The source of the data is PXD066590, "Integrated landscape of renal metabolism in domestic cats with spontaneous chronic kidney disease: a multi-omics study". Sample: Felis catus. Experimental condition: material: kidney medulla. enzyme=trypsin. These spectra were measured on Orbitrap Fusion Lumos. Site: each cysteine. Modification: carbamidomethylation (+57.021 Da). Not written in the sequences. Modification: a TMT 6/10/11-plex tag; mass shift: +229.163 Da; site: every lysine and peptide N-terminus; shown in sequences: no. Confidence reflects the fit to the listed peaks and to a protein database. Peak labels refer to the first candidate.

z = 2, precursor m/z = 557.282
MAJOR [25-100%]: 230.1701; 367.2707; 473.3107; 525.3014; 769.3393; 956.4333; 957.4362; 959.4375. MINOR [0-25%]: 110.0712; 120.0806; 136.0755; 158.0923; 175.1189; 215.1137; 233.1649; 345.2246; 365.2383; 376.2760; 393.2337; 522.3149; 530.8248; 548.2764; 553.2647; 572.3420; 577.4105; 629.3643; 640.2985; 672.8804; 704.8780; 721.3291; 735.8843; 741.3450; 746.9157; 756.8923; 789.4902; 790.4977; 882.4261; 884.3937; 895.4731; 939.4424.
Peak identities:
136.0755,Y immonium
158.0923,y1-NH3
175.1189,y1
215.1137,y2-NH3
230.1701,cleaved tag
345.2246,y3
365.2383,a1
393.2337,b1
548.2764,precursor-H2O++
553.2647,b2
640.2985,b3
721.3291,y6
741.3450,a4
769.3393,b4
882.4261,b5
939.4424,b6
Call: YCSEIGR - 99%
Calculated mass: 1112.5487 Da
Backbone bonds with an ion: 6 of 6
From protein: Glutathione hydrolase (GGT1, A0ABI7Z0N0)
Position in protein: 48-54
Stretches of unproven order: none